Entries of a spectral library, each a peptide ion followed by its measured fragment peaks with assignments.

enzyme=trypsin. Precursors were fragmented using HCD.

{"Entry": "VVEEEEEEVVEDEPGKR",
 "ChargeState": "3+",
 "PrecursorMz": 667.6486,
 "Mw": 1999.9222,
 "peak_list": [[141.102, 12], [143.081, 4], [147.113, 25], [148.060, 5], [155.081, 6], [157.097, 5], [158.092, 12, "y1-NH3"], [159.076, 9], [159.091, 5], [167.081, 6], [169.097, 26], [169.133, 7], [171.149, 100, "a2"], [173.092, 4], [175.119, 62, "y1"], [181.060, 4], [181.097, 6], [183.113, 8], [185.165, 81], [186.123, 12], [187.071, 12], [187.144, 6], [194.056, 10], [195.074, 14], [197.128, 6], [199.071, 6], [199.107, 6], [199.144, 35, "b2"], [201.123, 17], [212.103, 6], [213.087, 21], [213.159, 64], [217.082, 6], [223.072, 5], [226.119, 5], [227.066, 5], [227.103, 6], [229.118, 20], [231.097, 19], [233.092, 7], [240.097, 8], [240.135, 9], [241.081, 71], [244.092, 5], [245.077, 15], [247.054, 7], [252.134, 5], [255.145, 6], [258.144, 14], [259.092, 66], [268.166, 6], [272.171, 17], [276.156, 6], [278.114, 8], [283.176, 8, "int. PGK"], [312.228, 7], [324.120, 4, "int. DEP-H2O"], [340.153, 5, "int. VEE-H2O"], [342.131, 7, "int. DEP"], [344.146, 5, "int. VED"], [352.113, 16], [358.161, 8, "int. VEE"], [360.104, 7], [370.124, 29, "int. EEE-H2O"], [375.224, 5], [388.136, 22, "int. EEE"], [440.263, 11, "y4-NH3"], [457.288, 68, "y4"], [469.192, 4], [481.158, 5], [487.205, 5, "int. VEEE"], [499.167, 14], [517.183, 6], [545.269, 5], [568.324, 6, "y5-H2O"], [586.334, 34, "y5"], [646.225, 4], [674.313, 5], [700.319, 5], [701.362, 18, "y6"], [702.356, 5], [736.331, 5], [789.329, 8], [790.347, 5], [812.401, 4, "y7-H2O"], [822.392, 14], [823.396, 20], [829.365, 4], [830.398, 27, "y7"], [921.389, 5], [922.383, 13], [929.468, 30, "y8"], [944.399, 7], [1021.471, 6], [1022.450, 9], [1028.534, 15, "y9"], [1090.554, 4], [1121.536, 8], [1157.572, 9, "y10"], [1286.635, 8, "y11"]]}
Conf.: 0.99